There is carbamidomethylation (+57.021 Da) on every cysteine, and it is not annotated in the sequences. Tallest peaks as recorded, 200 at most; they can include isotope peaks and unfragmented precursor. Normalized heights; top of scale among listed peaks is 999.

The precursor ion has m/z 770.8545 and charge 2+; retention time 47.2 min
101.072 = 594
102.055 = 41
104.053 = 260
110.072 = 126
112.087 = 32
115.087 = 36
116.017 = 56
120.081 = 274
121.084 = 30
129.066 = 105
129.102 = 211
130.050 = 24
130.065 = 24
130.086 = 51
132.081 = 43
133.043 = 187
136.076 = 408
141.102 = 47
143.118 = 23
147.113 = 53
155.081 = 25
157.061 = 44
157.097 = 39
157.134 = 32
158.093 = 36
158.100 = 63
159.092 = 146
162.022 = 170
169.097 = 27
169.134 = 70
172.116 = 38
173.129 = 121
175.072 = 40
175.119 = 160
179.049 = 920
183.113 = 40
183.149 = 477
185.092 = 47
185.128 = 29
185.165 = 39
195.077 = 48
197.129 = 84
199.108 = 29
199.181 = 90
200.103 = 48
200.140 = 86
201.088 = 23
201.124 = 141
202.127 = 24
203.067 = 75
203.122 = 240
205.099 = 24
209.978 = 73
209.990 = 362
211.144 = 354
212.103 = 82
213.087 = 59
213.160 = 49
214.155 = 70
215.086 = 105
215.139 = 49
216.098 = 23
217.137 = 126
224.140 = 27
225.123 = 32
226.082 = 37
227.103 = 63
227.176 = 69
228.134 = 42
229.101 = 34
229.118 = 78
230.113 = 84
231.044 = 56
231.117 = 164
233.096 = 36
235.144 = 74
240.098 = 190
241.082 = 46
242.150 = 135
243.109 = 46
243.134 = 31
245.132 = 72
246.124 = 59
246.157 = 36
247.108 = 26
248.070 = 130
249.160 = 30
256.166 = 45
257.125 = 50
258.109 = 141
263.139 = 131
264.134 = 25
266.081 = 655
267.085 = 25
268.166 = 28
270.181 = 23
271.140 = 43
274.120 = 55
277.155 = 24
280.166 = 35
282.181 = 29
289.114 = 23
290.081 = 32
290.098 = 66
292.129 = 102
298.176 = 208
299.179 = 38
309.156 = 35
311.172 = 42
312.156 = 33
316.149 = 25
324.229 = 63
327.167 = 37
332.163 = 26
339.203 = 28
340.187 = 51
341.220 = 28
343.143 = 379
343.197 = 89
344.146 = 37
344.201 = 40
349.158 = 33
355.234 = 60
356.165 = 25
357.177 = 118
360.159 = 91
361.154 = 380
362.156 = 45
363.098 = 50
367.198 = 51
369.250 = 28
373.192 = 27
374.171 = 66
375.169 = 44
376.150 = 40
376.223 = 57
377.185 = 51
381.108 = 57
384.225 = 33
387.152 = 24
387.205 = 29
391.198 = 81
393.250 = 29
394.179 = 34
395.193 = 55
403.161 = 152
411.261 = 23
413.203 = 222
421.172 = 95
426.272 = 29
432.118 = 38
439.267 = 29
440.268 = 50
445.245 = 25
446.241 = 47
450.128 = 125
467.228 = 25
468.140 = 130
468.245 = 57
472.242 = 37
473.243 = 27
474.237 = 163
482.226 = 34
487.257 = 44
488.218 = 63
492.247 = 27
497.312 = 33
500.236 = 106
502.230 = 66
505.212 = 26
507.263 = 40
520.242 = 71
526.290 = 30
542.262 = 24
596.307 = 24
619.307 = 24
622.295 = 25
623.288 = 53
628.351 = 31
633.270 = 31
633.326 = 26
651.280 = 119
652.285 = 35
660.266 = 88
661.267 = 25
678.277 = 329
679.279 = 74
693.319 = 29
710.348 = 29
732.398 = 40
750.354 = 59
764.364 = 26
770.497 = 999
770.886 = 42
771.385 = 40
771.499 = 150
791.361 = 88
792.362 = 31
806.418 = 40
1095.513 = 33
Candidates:
1. MVEQYVLPISDSC | 99%
Elemental formula: C66H105N15O23S2
Calculated monoisotopic mass: 1539.6949 Da
Mass error: -0.3 ppm
Matched intensity: 37%
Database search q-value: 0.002
Neutral mass: 1539.694 Da
Cleavage: one end was not made by the enzyme
Residues the ladder does not order: M1-V2, P8-I9
Fragment ions:
ion	m/z
y1+	179.05
y2+	266.08
y3+	381.11
y4+	468.14
y6+	678.28
y7+	791.36
b2+	231.12
b3+	360.16
b4+	488.22
b5+	651.28
b6+	750.35
y2-H2O+	248.07
y3-H2O+	363.10
y4-H2O+	450.13
y6-H2O+	660.27
b5-H2O+	633.27
a2+	203.12
a3+	332.16
a5+	623.29
internal PIS-H2O	280.17
internal SDS	290.10
internal PIS	298.18
internal ISD	316.15
internal LPI	324.23
internal VEQ	357.18
internal YVL	376.22
internal QYV	391.20
internal EQY-H2O	403.16
internal LPIS	411.26
internal PISD	413.20
internal EQY	421.17
internal PISDS	500.24
internal VEQY	520.24
immonium Q	101.07
immonium E	102.06
immonium M	104.05
immonium C(cam)	133.04
immonium Y	136.08
y2+ isotope	267.09
internal PIS isotope	299.18
b5+ isotope	652.29
y6-H2O+ isotope	661.27
y6+ isotope	679.28
y7+ isotope	792.36

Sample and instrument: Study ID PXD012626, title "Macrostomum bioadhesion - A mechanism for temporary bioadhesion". The specimen is from Macrostomum lignano. Experimental condition: strain: DV1. Digest: trypsin. The instrument in this experiment was Q Exactive; ions were fragmented by HCD.